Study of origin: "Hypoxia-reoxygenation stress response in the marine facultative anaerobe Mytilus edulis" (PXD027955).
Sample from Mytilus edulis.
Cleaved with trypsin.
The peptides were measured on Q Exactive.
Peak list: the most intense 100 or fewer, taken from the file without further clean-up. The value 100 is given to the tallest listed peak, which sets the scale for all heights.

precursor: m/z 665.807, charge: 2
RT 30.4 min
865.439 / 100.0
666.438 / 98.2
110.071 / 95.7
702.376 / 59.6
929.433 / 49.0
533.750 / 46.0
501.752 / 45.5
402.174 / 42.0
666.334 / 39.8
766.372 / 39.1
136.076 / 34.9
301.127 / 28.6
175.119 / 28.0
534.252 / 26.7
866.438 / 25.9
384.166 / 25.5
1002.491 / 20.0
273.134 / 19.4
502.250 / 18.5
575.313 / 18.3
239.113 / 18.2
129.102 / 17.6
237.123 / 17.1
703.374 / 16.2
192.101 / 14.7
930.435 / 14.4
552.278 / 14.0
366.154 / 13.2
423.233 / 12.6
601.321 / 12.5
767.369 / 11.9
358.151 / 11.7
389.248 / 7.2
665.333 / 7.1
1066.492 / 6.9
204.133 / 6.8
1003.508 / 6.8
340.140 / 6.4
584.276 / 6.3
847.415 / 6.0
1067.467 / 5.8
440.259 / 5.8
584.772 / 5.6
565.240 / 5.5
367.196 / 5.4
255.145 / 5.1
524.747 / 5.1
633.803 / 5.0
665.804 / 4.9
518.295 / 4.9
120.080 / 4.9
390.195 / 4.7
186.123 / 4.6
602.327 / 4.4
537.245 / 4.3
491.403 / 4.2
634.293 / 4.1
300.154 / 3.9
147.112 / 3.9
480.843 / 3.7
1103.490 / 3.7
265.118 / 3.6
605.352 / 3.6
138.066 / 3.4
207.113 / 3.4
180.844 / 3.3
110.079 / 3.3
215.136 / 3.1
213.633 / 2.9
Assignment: YTHYTM[+15.9949]ETLR (confident, 99%)
Modified residues: oxidation on M6 | Formula: C58H87N15O19S | Calculated mass: 1329.6023 Da | Bond coverage: 7 of 9 | Protein: F-actin cross-linking protein (MEDL_7186, A0A8S3Q5J1) | Protein's organism: Mytilus edulis
Annotation:
110.07,imm. H
136.08,imm. Y
175.12,y1
215.14,TL internal
237.12,a2
239.11,TH internal
265.12,b2
273.13,HY-CO internal
301.13,HY internal
384.17,b3-H2O
389.25,y3
402.17,b3
501.75,y8-CH4SO^2
502.25,y8-CH4SO^2 isotope
518.30,y4
524.75,y8-H2O^2
533.75,y8^2
534.25,y8^2 isotope
537.25,a4
552.28,y9-CH4SO^2
565.24,b4
584.28,y9^2
584.77,y9^2 isotope
633.80,p-CH4SO^2
665.80,p^2
702.38,y6-CH4SO
703.37,y6-CH4SO isotope
766.37,y6
767.37,y6 isotope
865.44,y7-CH4SO
866.44,y7-CH4SO isotope
929.43,y7
930.44,y7 isotope
1002.49,y8-CH4SO
1066.49,y8